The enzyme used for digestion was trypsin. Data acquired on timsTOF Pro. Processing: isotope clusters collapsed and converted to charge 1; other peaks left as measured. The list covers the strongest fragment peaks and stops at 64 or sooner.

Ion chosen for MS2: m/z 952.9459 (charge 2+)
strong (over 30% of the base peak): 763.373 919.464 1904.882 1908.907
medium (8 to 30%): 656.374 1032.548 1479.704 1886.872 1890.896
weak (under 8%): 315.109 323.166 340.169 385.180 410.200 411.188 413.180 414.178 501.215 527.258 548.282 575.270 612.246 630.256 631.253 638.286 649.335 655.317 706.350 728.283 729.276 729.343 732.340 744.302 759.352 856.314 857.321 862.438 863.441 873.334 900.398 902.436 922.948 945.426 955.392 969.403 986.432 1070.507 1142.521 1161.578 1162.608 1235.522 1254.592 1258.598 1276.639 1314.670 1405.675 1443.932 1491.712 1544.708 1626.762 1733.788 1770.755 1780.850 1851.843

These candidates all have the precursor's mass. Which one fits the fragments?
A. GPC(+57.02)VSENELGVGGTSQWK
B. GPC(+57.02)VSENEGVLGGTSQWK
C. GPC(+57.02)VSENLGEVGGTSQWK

A, i.e. GPC(+57.02)VSENELGVGGTSQWK.

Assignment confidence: 99%
Peak annotations: 315.109 b3, 414.178 b4, 501.215 b5, 548.282 y4, 612.246 b6-H2O, 630.256 b6, 649.335 y5, 706.350 y6, 744.302 b7, 763.373 y7, 856.314 b8-NH3, 862.438 y8, 873.334 b8, 902.436 y9-NH3, 919.464 y9, 969.403 b9-NH3, 986.432 b9, 1032.548 y10, 1142.521 b11, 1161.578 y11, 1258.598 y12-NH3, 1491.712 y14, 1733.788 y16-NH3, 1904.882 prec